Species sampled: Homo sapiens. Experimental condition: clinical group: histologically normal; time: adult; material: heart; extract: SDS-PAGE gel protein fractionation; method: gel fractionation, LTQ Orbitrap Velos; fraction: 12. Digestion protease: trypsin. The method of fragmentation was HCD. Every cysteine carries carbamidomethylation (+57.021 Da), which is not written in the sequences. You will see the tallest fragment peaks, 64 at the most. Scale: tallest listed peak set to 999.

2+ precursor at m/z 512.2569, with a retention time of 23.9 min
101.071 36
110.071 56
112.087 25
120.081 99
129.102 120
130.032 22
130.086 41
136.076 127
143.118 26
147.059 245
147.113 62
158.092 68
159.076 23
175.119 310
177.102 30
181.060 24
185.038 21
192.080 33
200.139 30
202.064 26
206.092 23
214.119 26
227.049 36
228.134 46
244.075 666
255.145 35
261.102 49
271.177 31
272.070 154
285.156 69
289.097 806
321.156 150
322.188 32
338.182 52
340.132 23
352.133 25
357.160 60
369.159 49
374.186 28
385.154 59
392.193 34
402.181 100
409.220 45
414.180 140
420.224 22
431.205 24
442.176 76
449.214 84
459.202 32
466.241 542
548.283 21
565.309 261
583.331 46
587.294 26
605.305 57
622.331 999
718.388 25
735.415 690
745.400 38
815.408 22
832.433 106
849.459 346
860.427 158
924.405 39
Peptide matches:
  [+43.0058]-MNLGVGAYR (prob. 99%)
Modifications: carbamylation on the N-terminus; Molecular formula: C43H70N14O13S; Theoretical neutral mass: 1022.4967 Da; Error: +2.4 ppm; Bonds covered: 8 of 8; Protein's organism: Homo sapiens
Assigned peaks: 622.331 -> y6 | 289.097 -> b2 | 735.415 -> y7 | 466.241 -> y4 | 849.459 -> y8 | 175.119 -> y1 | 565.309 -> y5 | 147.059 -> a1 | 272.070 -> b2-NH3 | 321.156 -> y2-NH3 | 136.076 -> imm. Y | 832.433 -> y8-NH3 | 402.181 -> b3 | 449.214 -> y4-NH3 | 442.176 -> b4-NH3 | 285.156 -> int. NLG | 158.092 -> y1-NH3 | 385.154 -> b3-NH3 | 605.305 -> y6-NH3 | 338.182 -> y2 | 261.102 -> a2 | 228.134 -> int. NL | 409.220 -> y3 | 392.193 -> y3-NH3 | 459.202 -> b4 | 200.139 -> int. NL-CO | 374.186 -> a3 | 214.119 -> int. GVG | 718.388 -> y7-NH3 | 112.087 -> imm. R-NH3 | 431.205 -> a4 | 548.283 -> y5-NH3